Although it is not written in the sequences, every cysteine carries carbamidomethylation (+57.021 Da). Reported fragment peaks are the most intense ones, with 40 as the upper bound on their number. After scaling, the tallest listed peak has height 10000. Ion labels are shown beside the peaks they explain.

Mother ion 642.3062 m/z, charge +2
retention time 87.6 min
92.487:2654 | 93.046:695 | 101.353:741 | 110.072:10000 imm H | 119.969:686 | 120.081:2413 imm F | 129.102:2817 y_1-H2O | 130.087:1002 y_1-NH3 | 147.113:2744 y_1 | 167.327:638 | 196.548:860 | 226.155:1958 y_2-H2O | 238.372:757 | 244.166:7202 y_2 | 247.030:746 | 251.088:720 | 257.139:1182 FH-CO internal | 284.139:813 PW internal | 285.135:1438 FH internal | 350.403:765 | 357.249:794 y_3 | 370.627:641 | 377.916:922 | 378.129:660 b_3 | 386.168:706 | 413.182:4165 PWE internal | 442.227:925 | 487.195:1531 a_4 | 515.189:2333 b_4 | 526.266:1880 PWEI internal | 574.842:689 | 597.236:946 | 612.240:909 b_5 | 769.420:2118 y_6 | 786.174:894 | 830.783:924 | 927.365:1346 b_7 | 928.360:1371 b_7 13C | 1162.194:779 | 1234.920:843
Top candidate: DDFHPWEIPK
Probability correct: 99%
PTMs: none
Error: -0.3 ppm
Bonds covered: 6 of 9
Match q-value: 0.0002
Source protein: Ependymin-1-like (LOC115588969, A0A671XUL0)
Position in protein: 99-108
Protein's organism: Sparus aurata
Neutral mass: 1282.598 Da
Residues the ladder does not order: D1-F3, W6-E7

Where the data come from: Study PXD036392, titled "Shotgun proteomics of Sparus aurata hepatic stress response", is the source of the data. The sample was taken from Sparus aurata. The proteins underwent trypsin digestion. Spectrometer: Q Exactive.